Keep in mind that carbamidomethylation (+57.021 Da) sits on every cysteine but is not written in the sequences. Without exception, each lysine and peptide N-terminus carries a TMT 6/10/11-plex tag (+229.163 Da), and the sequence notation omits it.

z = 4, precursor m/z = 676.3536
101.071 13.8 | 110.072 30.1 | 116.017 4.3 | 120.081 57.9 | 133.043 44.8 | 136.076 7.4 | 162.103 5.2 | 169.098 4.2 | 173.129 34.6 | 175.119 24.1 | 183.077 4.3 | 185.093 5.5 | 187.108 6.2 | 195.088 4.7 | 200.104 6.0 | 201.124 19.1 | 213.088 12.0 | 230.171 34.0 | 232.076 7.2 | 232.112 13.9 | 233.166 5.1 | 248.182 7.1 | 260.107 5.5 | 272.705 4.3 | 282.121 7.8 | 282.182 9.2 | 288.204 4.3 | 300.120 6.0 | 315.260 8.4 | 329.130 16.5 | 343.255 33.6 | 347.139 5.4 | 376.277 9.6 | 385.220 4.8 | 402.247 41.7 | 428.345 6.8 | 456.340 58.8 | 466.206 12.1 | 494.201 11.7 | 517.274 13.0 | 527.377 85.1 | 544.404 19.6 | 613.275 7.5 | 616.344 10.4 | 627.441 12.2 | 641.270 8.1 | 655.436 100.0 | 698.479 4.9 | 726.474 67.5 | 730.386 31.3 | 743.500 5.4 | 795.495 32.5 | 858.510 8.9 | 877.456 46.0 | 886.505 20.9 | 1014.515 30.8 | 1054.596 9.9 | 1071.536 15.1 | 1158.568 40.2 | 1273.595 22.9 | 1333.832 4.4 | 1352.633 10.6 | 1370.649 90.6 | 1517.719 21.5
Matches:
1) LIAQACVSIFPDSGHFNVDNIR (99%)
PTMs: only the fixed ones | Chemical formula: C117[13C]4H189N32[15N]O35S | Monoisotopic mass: 2701.3849 Da | Precursor mass error: +0.1 ppm | Explained intensity: 90% | Backbone bonds with an ion: 19 of 21 | From protein: T-complex protein 1 subunit theta (CCT8, P50990) | Organism: Homo sapiens | Precursor neutral mass: 2701.385 Da | Order taken from the database: V7-I9
Peak annotations: b4 655.436, y12 1370.649, b3 527.377, b5 726.474, b2 456.340, Imm-F 120.081, y7 877.456, Imm-C(cam) 133.043, y3 402.247, y10 1158.568, internal SI-CO 173.129, whole tag 230.171, b1 343.255, y6 730.386, y8 1014.515, Imm-H 110.072, y1 175.119, y11 1273.595, y13 1517.719, b6 886.505, internal SI 201.124, internal CVS-H2O 329.130, y9 1071.536, internal CV-CO 232.112, Imm-Q 101.071, y4 517.274, a4 627.441, internal PD 213.088, internal PDSGH 494.201, y12-H2O 1352.633, y5 616.344, b8-H2O 1054.596, a6 858.510, a1 315.260, internal PDSGHF 641.270, internal SGH 282.121, internal AC 232.076, a2 428.345, internal VS 187.108, internal AQ 200.104, internal PDS 300.120, internal CV 260.107, internal PD-CO 185.093, internal CVS 347.139, a5 698.479, y3-NH3 385.220, internal GH 195.088, y2 288.204, internal VS-H2O 169.098

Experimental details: The specimen is from Homo sapiens. Experimental condition: strain: iPSC line with NKX2-1 GFP and SFTPC tdTomato reporters; material: iPSC-derived alveolar epithelial type 2 cells; genotype: doxycycline-inducible KRAS G12D in AAVS1; extract: whole proteome; tmt mix: doxycycline vs vehicle. The sample was digested using trypsin. Instrument = Q Exactive HF-X. Fragment m/z values are singly charged equivalents where a charge could be assigned, and as recorded otherwise.